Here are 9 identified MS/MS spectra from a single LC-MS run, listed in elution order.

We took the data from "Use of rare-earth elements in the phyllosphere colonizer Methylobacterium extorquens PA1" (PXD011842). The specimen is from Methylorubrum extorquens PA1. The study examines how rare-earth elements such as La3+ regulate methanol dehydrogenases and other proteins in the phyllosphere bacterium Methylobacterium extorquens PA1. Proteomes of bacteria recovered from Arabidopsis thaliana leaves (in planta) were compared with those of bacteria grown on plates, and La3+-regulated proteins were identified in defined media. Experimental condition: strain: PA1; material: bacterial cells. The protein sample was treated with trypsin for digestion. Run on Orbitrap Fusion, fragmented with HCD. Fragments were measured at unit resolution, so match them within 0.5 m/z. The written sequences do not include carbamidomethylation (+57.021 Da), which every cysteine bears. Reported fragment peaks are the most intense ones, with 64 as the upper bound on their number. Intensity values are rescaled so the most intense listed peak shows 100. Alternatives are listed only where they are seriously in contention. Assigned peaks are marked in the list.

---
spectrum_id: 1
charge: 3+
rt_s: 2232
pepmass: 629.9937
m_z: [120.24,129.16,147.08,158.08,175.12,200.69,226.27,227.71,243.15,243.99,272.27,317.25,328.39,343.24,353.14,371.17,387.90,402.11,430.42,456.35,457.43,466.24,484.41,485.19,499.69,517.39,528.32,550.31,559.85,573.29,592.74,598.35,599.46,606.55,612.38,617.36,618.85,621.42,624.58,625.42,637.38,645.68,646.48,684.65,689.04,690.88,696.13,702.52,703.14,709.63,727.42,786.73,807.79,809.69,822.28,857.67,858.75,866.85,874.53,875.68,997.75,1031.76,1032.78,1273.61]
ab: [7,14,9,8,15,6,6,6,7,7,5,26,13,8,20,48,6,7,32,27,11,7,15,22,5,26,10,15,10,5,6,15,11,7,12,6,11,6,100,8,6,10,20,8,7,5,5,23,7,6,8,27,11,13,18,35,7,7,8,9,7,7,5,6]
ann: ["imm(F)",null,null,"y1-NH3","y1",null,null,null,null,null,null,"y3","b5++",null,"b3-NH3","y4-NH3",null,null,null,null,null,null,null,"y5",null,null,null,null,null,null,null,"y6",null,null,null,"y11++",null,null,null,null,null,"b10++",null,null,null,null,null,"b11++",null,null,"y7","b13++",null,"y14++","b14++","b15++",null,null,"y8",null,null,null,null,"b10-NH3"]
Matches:
1) NRVEREETFELPAAAR [0.99]
Chemical formula: C80H130N26O27
Theoretical neutral mass: 1886.9599 Da
Cleavages seen: 9 of 15
Residues the ladder does not order: N1-R2, V3-R5, E6-T8, P12-A13

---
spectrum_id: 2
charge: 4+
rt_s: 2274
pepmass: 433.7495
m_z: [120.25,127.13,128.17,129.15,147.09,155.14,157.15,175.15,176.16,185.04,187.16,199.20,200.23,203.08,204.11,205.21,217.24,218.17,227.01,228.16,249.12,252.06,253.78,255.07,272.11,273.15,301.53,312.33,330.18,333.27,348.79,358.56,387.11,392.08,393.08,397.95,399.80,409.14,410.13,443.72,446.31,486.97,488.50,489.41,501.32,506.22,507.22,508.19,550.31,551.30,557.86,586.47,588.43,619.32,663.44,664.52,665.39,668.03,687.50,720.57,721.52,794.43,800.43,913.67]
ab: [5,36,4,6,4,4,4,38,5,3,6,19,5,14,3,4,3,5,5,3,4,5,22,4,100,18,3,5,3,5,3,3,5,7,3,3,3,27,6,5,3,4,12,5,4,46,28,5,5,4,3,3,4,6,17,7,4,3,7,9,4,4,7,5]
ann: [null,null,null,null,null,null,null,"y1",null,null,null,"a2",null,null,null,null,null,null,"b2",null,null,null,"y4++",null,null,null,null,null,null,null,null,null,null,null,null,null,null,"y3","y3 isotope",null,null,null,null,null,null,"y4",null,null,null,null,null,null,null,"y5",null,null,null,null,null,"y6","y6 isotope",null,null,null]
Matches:
1) ILAEKGDSVVTLPPHR [0.99]
Chemical formula: C77H130N22O23
Theoretical neutral mass: 1730.9679 Da
Cleavages seen: 6 of 15
Residues the ladder does not order: A3-V10, P14-H15

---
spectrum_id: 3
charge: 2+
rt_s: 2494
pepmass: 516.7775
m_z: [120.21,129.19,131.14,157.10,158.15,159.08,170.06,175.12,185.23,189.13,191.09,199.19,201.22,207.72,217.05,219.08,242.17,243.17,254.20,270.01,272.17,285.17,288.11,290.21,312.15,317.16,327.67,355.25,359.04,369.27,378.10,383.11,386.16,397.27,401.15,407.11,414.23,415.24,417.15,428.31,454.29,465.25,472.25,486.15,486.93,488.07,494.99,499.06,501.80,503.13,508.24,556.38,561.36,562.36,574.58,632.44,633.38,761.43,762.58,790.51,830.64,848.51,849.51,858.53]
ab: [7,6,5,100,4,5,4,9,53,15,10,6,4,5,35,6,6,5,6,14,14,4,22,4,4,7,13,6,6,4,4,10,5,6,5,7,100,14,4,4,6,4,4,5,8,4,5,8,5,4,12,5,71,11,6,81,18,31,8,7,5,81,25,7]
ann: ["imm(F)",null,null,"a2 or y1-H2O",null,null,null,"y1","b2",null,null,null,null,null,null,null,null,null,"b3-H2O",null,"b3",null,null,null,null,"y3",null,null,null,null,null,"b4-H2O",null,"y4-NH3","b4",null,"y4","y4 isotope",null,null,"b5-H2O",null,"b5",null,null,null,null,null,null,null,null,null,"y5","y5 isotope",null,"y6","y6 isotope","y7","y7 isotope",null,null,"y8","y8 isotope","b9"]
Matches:
1) ALSEAFPAAR [0.99]
Chemical formula: C46H73N13O14
Theoretical neutral mass: 1031.5400 Da
Cleavages seen: 7 of 9
Source protein: Malonyl CoA-acyl carrier protein transacylase (fabD, A0AAX3WK24)
Position in protein: 20-29
Residues the ladder does not order: A1-L2

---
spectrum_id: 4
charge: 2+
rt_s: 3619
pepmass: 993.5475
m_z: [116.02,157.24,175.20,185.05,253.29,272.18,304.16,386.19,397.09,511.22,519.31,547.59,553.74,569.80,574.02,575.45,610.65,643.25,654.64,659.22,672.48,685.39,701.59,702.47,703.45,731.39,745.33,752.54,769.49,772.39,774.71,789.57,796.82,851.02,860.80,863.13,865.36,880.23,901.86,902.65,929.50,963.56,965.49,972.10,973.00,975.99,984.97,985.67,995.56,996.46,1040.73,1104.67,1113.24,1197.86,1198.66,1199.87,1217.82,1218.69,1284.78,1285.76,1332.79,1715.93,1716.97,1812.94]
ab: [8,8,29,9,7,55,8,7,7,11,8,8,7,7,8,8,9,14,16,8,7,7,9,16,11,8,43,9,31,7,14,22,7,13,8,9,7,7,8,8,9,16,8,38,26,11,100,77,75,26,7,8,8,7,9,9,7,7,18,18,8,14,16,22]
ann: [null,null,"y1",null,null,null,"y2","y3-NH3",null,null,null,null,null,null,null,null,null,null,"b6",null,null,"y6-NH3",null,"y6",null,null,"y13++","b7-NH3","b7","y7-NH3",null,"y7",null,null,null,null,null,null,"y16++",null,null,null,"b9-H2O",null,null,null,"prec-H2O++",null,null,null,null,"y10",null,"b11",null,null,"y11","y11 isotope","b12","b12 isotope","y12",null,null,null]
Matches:
1) ALLAERDITTLSPTTVER [0.99]
Chemical formula: C85H148N24O30
Theoretical neutral mass: 1985.0793 Da
Cleavages seen: 9 of 17
Residues the ladder does not order: A1-L2, L3-E5, T9-L11, P13-V16

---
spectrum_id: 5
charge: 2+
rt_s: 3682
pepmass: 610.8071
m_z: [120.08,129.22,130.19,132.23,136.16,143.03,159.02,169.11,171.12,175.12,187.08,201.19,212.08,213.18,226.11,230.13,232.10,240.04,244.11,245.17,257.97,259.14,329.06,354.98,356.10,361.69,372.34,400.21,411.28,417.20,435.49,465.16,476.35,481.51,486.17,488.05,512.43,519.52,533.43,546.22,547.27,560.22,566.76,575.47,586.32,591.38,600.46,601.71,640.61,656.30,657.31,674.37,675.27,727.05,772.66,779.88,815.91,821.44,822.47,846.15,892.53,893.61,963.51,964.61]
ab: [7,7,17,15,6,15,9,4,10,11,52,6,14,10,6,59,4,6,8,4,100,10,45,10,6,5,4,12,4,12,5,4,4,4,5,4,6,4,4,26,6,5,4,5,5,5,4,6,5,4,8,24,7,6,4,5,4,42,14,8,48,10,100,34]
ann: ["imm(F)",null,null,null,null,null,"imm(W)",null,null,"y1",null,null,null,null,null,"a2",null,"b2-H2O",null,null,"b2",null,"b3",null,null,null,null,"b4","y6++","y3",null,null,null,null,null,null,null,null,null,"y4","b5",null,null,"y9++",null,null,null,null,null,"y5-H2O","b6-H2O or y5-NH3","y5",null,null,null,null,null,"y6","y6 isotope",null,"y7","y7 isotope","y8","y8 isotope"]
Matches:
1) AWAAFQEIER [0.99]
Chemical formula: C56H81N15O16
Theoretical neutral mass: 1219.5986 Da
Cleavages seen: 8 of 9
Residues the ladder does not order: I8-E9

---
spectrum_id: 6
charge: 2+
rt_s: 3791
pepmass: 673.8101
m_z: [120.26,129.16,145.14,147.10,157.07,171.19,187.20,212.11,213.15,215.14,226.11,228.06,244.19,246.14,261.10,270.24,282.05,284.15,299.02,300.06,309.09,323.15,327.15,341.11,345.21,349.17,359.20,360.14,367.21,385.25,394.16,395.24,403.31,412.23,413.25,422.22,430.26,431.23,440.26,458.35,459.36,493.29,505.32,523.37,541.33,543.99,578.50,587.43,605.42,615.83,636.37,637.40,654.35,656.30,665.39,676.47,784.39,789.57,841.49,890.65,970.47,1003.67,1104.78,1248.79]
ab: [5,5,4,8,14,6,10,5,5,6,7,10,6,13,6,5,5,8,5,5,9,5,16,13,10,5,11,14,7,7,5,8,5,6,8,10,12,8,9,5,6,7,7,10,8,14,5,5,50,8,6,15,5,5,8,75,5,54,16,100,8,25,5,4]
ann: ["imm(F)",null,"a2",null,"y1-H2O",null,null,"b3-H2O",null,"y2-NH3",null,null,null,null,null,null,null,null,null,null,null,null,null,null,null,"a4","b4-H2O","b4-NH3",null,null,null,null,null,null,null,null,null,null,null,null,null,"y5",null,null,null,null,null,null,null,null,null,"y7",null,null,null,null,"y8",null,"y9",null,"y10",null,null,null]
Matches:
1) ATGFEGFSGFGGGR [0.90]
Chemical formula: C60H83N17O19
Theoretical neutral mass: 1345.6051 Da
Cleavages seen: 5 of 13
Source protein: DnaJ domain-containing protein (KEC54_24030, A0A2N9AKA5)
Position in protein: 76-89
Residues the ladder does not order: A1-F4, S8-G9, F10-R14

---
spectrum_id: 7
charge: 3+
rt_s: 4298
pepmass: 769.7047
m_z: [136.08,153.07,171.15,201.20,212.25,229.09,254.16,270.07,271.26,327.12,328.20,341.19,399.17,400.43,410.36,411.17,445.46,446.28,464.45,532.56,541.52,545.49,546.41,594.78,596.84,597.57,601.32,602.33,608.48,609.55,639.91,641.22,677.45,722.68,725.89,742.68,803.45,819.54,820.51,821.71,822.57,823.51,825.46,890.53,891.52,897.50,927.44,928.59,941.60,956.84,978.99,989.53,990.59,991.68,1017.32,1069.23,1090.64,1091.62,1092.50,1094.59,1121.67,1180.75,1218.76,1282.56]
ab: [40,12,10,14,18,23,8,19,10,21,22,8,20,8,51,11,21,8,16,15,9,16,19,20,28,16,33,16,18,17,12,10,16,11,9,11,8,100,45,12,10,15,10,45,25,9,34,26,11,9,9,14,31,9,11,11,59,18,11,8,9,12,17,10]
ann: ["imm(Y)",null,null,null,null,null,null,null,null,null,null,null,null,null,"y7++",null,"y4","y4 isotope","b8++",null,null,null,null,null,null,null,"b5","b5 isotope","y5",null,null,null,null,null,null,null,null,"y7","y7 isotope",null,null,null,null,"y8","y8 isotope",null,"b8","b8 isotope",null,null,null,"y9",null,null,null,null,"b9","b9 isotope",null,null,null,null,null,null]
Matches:
1) [Gln->pyro-Glu]-QRYGLPNDYPMVAPNYAAQR [0.90]
Chemical formula: C103H151N29O30S
Theoretical neutral mass: 2306.0902 Da
Cleavages seen: 8 of 19
Source protein: MucR family transcriptional regulator (BK022_02285, A0A1S1PA01)
Position in protein: 107-126
Residues the ladder does not order: Q1-L5, P6-D8, P10-M11, P14-N15, A17-R20

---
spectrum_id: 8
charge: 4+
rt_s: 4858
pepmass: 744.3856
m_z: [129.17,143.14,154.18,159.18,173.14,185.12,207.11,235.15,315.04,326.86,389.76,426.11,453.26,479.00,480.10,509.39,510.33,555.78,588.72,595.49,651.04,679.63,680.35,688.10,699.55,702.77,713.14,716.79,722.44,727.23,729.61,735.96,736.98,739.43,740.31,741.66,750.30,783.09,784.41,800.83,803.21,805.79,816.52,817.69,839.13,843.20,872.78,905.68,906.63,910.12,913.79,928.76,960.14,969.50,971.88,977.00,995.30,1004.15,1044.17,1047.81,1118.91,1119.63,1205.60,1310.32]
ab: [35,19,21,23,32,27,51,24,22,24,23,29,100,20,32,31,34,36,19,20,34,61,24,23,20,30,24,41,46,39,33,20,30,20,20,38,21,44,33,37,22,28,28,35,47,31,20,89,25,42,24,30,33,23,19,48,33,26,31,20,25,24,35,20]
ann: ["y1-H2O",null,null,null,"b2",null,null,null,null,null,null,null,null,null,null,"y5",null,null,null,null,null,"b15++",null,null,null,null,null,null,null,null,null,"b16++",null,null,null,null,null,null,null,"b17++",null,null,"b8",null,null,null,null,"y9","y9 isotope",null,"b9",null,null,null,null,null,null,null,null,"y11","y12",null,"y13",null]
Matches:
1) TAAFKPAEPGSASAAIEAVSAAAPDALGAAYK [0.90]
Chemical formula: C132H208N34O44
Theoretical neutral mass: 2973.5084 Da
Cleavages seen: 11 of 31
Residues the ladder does not order: T1-A2, A3-E8, G10-A15, A18-V19, P24-L27, G28-K32

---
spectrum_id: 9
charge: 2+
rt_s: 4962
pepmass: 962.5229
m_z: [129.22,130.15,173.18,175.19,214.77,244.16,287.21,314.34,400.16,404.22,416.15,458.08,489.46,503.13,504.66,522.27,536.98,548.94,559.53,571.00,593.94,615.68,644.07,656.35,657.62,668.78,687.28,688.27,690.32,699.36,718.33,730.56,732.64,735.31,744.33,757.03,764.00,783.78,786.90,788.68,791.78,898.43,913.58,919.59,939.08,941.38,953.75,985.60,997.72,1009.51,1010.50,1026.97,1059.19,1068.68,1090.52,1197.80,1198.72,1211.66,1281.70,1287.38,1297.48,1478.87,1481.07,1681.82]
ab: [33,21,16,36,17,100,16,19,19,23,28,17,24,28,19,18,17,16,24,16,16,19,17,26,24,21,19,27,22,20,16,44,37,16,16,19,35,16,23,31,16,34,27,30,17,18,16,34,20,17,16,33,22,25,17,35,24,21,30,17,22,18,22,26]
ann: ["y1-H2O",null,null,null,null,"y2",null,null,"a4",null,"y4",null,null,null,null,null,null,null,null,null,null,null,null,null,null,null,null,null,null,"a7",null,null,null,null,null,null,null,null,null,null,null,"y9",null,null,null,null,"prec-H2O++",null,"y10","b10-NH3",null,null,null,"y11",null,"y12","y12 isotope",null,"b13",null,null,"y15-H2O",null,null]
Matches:
1) KLGEEAVEAVIAAVQGDPK [0.90]
Chemical formula: C84H142N22O29
Theoretical neutral mass: 1923.0313 Da
Cleavages seen: 7 of 18
Source protein: Phosphoribosyl-ATP pyrophosphatase (hisE, A0A2N9ARZ1)
Position in protein: 49-67
Residues the ladder does not order: K1-V7, I11-A13, V14-Q15, G16-D17, P18-K19